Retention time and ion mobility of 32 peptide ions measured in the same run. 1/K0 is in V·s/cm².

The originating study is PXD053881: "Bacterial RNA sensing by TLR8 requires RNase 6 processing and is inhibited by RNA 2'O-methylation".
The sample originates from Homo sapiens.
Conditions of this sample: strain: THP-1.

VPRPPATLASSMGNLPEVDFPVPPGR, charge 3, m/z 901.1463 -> 1/K0 0.977, RT 80.5 min
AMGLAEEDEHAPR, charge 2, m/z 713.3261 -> 1/K0 1.019, RT 19.0 min
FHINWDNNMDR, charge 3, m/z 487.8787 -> 1/K0 0.734, RT 47.7 min
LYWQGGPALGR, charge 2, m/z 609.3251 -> 1/K0 0.923, RT 55.1 min
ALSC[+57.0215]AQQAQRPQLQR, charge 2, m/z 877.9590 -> 1/K0 1.116, RT 16.1 min
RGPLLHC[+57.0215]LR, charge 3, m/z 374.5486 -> 1/K0 0.730, RT 11.9 min
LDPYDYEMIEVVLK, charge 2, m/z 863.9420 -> 1/K0 1.095, RT 88.3 min
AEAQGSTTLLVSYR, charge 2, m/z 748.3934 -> 1/K0 1.003, RT 45.2 min
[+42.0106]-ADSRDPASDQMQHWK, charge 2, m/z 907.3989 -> 1/K0 1.007, RT 29.6 min
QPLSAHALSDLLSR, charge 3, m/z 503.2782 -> 1/K0 0.756, RT 66.9 min
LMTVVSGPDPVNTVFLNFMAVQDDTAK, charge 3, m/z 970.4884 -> 1/K0 1.033, RT 93.6 min
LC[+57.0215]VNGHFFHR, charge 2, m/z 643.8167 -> 1/K0 0.969, RT 27.9 min
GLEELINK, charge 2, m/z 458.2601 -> 1/K0 0.781, RT 45.6 min
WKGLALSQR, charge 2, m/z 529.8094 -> 1/K0 0.860, RT 34.6 min
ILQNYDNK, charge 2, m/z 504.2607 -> 1/K0 0.832, RT 11.6 min
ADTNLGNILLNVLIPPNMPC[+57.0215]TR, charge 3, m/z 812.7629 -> 1/K0 0.933, RT 94.6 min
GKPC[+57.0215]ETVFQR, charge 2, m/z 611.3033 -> 1/K0 0.904, RT 13.1 min
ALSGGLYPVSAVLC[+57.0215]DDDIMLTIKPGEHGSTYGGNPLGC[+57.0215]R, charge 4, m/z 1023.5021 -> 1/K0 1.088, RT 85.7 min
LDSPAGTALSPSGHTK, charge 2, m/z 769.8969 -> 1/K0 1.023, RT 21.7 min
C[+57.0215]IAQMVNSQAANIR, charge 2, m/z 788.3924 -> 1/K0 1.026, RT 47.0 min
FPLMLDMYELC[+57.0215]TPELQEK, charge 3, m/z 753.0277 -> 1/K0 0.973, RT 89.2 min
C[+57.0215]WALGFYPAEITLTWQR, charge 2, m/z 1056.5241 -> 1/K0 1.195, RT 91.4 min
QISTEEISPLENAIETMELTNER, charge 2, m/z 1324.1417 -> 1/K0 1.314, RT 89.0 min
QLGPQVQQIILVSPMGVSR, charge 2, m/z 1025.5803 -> 1/K0 1.179, RT 81.4 min
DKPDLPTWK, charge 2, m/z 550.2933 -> 1/K0 0.859, RT 35.0 min
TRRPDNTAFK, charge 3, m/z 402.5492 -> 1/K0 0.697, RT 6.0 min
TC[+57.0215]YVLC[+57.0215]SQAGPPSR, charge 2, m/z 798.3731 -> 1/K0 0.985, RT 44.0 min
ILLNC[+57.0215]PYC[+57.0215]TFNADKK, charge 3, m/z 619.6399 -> 1/K0 0.877, RT 50.1 min
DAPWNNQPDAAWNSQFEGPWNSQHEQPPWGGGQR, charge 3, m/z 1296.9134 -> 1/K0 1.071, RT 81.2 min
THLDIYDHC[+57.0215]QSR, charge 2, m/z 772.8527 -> 1/K0 1.000, RT 14.0 min
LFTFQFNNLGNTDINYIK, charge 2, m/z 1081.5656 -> 1/K0 1.211, RT 86.0 min
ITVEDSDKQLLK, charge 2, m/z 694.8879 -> 1/K0 1.009, RT 31.7 min